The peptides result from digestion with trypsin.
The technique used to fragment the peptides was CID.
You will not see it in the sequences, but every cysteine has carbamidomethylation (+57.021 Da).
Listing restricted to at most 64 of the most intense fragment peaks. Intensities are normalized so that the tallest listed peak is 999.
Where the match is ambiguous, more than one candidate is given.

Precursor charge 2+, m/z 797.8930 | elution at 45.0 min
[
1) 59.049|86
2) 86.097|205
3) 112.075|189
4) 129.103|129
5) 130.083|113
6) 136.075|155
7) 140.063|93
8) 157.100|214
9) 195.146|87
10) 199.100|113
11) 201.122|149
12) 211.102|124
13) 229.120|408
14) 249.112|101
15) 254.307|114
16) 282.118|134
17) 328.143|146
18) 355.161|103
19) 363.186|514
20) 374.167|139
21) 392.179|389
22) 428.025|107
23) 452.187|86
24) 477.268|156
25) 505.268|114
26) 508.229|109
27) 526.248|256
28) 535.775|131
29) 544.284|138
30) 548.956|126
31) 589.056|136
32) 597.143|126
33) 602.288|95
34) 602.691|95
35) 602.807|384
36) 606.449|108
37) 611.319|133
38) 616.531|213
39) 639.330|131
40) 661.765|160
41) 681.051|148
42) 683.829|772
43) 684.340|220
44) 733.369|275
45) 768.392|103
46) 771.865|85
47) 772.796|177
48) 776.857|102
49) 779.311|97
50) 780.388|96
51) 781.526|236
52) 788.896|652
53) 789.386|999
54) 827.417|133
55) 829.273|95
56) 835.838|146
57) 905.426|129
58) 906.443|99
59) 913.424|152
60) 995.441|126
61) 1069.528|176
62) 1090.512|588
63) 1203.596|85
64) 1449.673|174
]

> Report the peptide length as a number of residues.
Its length is 13 residues.

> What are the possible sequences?
EVYIGQHELYTDK
Match probability: 0.99

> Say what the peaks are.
[(86.097, "imm. L/I"), (129.103, "y_1-18"), (136.075, "imm. Y"), (201.122, "a_2"), (229.120, "b_2"), (363.186, "y_3"), (374.167, "b_3-18"), (392.179, "b_3"), (452.187, "internal GQHE"), (477.268, "a_4"), (505.268, "b_4"), (526.248, "y_4"), (544.284, "b_5-18"), (639.330, "y_5"), (683.829, "y_11^2"), (733.369, "y_12^2"), (768.392, "y_6"), (788.896, "prec-18^2"), (789.386, "prec-17^2"), (827.417, "b_7"), (905.426, "y_7"), (1069.528, "b_9"), (1090.512, "y_9"), (1203.596, "y_10")]

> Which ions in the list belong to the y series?
y3, y4, y5, y6, y7, y9, y10, y11 and y12.

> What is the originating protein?
Copper-containing nitrite reductase (aniA, I3R6L2), residues 201 to 213.

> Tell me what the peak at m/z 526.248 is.
m/z 526.248 = y_4; the last 4 residues (YTDK), charge 1+.